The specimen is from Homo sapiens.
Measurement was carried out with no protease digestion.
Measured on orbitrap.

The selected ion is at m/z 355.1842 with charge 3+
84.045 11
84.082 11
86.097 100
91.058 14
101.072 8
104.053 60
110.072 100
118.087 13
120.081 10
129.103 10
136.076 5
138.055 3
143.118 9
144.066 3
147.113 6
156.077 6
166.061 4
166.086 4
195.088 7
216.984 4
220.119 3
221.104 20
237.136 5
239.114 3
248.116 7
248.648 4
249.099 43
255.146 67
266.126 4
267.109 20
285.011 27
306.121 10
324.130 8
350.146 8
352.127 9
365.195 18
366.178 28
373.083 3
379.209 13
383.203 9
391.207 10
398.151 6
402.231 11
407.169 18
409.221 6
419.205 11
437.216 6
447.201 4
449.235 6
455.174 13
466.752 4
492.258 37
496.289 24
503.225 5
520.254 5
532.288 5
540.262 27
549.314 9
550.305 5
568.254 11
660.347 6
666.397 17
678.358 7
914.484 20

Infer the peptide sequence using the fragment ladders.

The precursor sits at m/z 355.1842 with charge 3+, so the neutral mass is 1062.531 Da.

Reading from the C-terminal end, the y series starts at water plus a proton (19.018):
y1 118.087: +99.069 = V
y2 255.146: +137.059 = H
y3 383.203: +128.057 = Q
y4 496.289: +113.086 = L/I
y6 666.397: +170.108 = a gap that fits A + V, or G + L/I (order open)
What remains between the final y ion and the whole peptide (MH+)? 397.14 = unidentified residues

Stepping through the b ions from the N-terminus, beginning from a proton (1.007):
b? 398.151: +397.144 = unidentified residues
b? 455.174: +57.023 = G
b? 568.254: +113.080 = L/I

So far the sequence reads [gap 397.144]GLLQHV, with masses in place of the unread parts. Read L as L or I.

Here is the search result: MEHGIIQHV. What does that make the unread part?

397.144: MEH, 397.142 by calculation
The peptide's calculated mass is 1062.528 Da.

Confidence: 0.99
Ion assignments: 118.09 y1+; 255.15 y2+; 383.20 y3+; 496.29 y4+; 248.65 y4++; 666.40 y6+; 402.23 y7++; 466.75 y8++; 398.15 b3+; 455.17 b4+; 568.25 b5+; 237.14 y2-H2O+; 365.20 y3-H2O+; 366.18 y3-NH3+; 914.48 y8-H2O+; 540.26 a5+; 195.09 internal HG; 239.11 internal EH-CO; 249.10 internal EH-H2O; 266.13 internal QH; 267.11 internal EH; 306.12 internal EHG-H2O; 324.13 internal EHG; 379.21 internal IQH; 437.22 internal EHGI; 84.05 Imm-E-H2O; 86.10 Imm-L/I; 101.07 Imm-Q; 104.05 Imm-M; 110.07 Imm-H